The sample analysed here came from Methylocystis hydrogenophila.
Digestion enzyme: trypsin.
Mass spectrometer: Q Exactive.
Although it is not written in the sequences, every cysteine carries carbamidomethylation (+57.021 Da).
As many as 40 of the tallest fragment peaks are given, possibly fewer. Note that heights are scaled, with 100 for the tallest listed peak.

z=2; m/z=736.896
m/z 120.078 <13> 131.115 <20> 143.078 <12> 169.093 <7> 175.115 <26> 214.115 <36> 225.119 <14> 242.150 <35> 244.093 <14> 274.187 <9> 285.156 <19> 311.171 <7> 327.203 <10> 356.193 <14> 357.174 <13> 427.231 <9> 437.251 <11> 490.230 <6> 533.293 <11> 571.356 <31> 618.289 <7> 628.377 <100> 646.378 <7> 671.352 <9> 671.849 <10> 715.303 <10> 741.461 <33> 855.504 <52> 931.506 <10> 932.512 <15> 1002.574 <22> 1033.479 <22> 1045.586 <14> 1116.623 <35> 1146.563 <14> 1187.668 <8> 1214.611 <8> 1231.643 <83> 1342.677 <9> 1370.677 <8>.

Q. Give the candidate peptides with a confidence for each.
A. IQDNFNLGPSLVR
Confidence: 0.99

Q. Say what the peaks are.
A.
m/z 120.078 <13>[n/a] 131.115 <20>[n/a] 143.078 <12>[n/a] 169.093 <7>[n/a] 175.115 <26>[n/a] 214.115 <36>[n/a] 225.119 <14>[n/a] 242.150 <35>[b2] 244.093 <14>[internal QD] 274.187 <9>[y2] 285.156 <19>[n/a] 311.171 <7>[n/a] 327.203 <10>[n/a] 356.193 <14>[n/a] 357.174 <13>[b3] 427.231 <9>[n/a] 437.251 <11>[n/a] 490.230 <6>[n/a] 533.293 <11>[n/a] 571.356 <31>[y5] 618.289 <7>[b5] 628.377 <100>[y6] 646.378 <7>[n/a] 671.352 <9>[y12-H2O++] 671.849 <10>[y12-H2O++ iso1] 715.303 <10>[b6-NH3] 741.461 <33>[y7] 855.504 <52>[y8] 931.506 <10>[n/a] 932.512 <15>[n/a] 1002.574 <22>[y9] 1033.479 <22>[n/a] 1045.586 <14>[n/a] 1116.623 <35>[y10] 1146.563 <14>[n/a] 1187.668 <8>[n/a] 1214.611 <8>[y11-NH3] 1231.643 <83>[y11] 1342.677 <9>[y12-NH3] 1370.677 <8>[n/a].
Probably co-isolated: AAAAAAIDAVIDGITK, charge 2, m/z 735.91; its peaks: 285.156 (b4); 356.193 (b5); 427.231 (b6); 533.293 (y5); 646.378 (y6); 931.506 (y9)